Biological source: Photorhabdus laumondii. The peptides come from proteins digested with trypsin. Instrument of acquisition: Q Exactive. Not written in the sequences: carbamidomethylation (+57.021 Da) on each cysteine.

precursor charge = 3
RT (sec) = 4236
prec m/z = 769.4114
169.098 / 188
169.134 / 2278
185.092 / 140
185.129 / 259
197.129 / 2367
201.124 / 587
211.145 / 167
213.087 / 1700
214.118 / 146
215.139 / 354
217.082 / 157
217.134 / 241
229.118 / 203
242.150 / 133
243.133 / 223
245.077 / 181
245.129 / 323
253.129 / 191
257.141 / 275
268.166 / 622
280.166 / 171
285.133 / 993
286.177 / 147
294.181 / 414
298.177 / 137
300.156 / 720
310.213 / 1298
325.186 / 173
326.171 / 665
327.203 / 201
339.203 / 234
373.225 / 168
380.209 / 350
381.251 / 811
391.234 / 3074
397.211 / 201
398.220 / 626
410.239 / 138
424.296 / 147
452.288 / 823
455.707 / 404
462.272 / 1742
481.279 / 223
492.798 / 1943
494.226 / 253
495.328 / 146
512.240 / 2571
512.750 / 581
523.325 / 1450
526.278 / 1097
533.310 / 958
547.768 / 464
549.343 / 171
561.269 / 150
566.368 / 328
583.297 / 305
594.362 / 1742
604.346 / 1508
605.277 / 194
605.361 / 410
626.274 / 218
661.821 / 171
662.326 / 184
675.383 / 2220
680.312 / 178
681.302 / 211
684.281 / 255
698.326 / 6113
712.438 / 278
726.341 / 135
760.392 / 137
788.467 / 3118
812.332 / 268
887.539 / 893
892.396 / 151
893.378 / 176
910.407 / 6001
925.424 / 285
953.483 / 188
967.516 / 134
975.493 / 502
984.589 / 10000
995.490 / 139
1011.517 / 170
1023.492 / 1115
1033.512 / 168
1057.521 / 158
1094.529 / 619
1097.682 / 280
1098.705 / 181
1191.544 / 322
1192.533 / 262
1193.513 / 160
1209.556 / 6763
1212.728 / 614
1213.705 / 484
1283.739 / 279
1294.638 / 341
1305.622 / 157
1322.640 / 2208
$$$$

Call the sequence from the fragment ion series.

From precursor m/z 769.4114 and charge 3+, the neutral mass comes to 2305.212 Da.

Stepping through the y ions from the C-terminus, beginning from water plus a proton (19.018):
y2 294.181: +275.163 = possibly F + K (order not shown)
y3 391.234: +97.053 = P
y4 462.272: +71.038 = A
y5 533.310: +71.038 = A
y6 604.346: +71.036 = A
y7 675.383: +71.037 = A
y8 788.467: +113.084 = L/I
y9 887.539: +99.072 = V
y10 984.589: +97.050 = P
y11 1097.682: +113.093 = L/I
y13 1283.739: +186.057 = possibly A + D, or E + G (order not shown)
Subtracting the last y ion from MH+: 1022.48 = an unresolved gap

b series (read from the N-terminus; start 1.007, a proton):
b2 285.133: +284.126 = possibly F + H (order not shown)
b3 398.220: +113.087 = L/I
b4 526.278: +128.058 = Q
b5 583.297: +57.019 = G
b6 698.326: +115.029 = D
b8 910.407: +212.081 = possibly D + P (order not shown)
b9 1023.492: +113.085 = L/I
b10 1094.529: +71.037 = A
b11 1209.556: +115.027 = D
b12 1322.640: +113.084 = L/I

Combined: (284.126 Da)LQGD(212.081 Da)LADLPVLAAAAP(275.163 Da). These steps give only the mass of each gap. I and L are not distinguished.

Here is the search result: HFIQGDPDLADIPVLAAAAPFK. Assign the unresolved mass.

Gap 284.126 -> HF (284.127)
Gap 212.081 -> PD (212.080)
Gap 275.163 -> FK (275.163)
The peptide's calculated mass is 2305.211 Da.

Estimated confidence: secure
Peaks accounted for: 169.098 [internal AP] | 169.134 [internal PV-CO] | 185.092 [internal DP-CO] | 185.129 [internal LA] | 197.129 [internal PV] | 201.124 [internal DL-CO] | 211.145 [internal IP] | 213.087 [internal DP] | 214.118 [internal AAA] | 217.134 [internal PF-CO] | 229.118 [internal DL] | 242.150 [internal IQ] | 245.129 [internal PF] | 257.141 [a2] | 285.133 [b2] | 294.181 [y2] | 300.156 [internal DLA] | 310.213 [internal IPV] | 326.171 [internal PDL] | 327.203 [internal LAAA] | 373.225 [y3-H2O] | 380.209 [b3-H2O] | 381.251 [internal PVLA] | 391.234 [y3] | 397.211 [internal PDLA] | 398.220 [b3] | 452.288 [internal PVLAA] | 455.707 [b8++] | 462.272 [y4] | 492.798 [y10++] | 512.240 [internal PDLAD] | 523.325 [internal PVLAAA] | 526.278 [b4] | 533.310 [y5] | 547.768 [b10++] | 549.343 [y11++] | 583.297 [b5] | 604.346 [y6] | 605.277 [b11++] | 661.821 [b12++] | 662.326 [b12++ iso1] | 675.383 [y7] | 680.312 [b6-H2O] | 681.302 [b6-NH3] | 698.326 [b6] | 788.467 [y8] | 887.539 [y9] | 892.396 [b8-H2O] | 893.378 [b8-NH3] | 910.407 [b8] | 984.589 [y10] | 995.490 [a9] | 1023.492 [b9] | 1094.529 [b10] | 1097.682 [y11] | 1191.544 [b11-H2O] | 1192.533 [b11-NH3] | 1209.556 [b11] | 1283.739 [y13] | 1294.638 [a12] | 1305.622 [b12-NH3] | 1322.640 [b12]